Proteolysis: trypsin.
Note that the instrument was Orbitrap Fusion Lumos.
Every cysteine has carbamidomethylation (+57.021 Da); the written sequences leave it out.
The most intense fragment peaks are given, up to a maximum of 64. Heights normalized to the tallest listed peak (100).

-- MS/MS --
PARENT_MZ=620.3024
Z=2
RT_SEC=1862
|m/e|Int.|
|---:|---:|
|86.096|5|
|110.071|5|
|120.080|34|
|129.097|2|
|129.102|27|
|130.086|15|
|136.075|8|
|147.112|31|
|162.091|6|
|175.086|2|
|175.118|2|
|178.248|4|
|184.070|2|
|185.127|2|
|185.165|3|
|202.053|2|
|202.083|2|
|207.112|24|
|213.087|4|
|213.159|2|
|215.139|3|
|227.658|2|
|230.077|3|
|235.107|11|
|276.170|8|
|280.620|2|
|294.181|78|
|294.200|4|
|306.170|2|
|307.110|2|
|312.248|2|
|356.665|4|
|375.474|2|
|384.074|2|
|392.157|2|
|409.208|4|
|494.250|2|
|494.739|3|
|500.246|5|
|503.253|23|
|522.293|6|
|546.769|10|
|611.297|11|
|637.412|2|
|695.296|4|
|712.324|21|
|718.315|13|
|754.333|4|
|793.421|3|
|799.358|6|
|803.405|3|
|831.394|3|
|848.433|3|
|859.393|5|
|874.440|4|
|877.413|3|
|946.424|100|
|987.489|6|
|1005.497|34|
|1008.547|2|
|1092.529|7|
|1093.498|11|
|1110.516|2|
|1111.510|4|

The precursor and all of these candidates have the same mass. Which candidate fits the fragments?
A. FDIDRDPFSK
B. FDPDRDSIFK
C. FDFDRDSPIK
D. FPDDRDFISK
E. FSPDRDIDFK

Answer: E (FSPDRDIDFK).

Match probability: 0.99
Ions assigned: 86.096 immonium L/I, 120.080 immonium F, 129.102 y1-H2O, 130.086 y1-NH3, 147.112 y1, 207.112 a2, 213.087 PD internal, 235.107 b2, 276.170 y2-H2O, 294.181 y2, 409.208 y3, 494.250 y8-H2O²⁺, 494.739 y8-NH3²⁺, 500.246 DRDI internal, 503.253 y8²⁺, 522.293 y4, 546.769 y9²⁺, 611.297 prec-H2O²⁺, 712.324 PDRDID internal, 718.315 b6, 793.421 y6, 803.405 a7, 831.394 b7, 946.424 b8, 987.489 y8-H2O, 1005.497 y8, 1092.529 y9, 1093.498 b9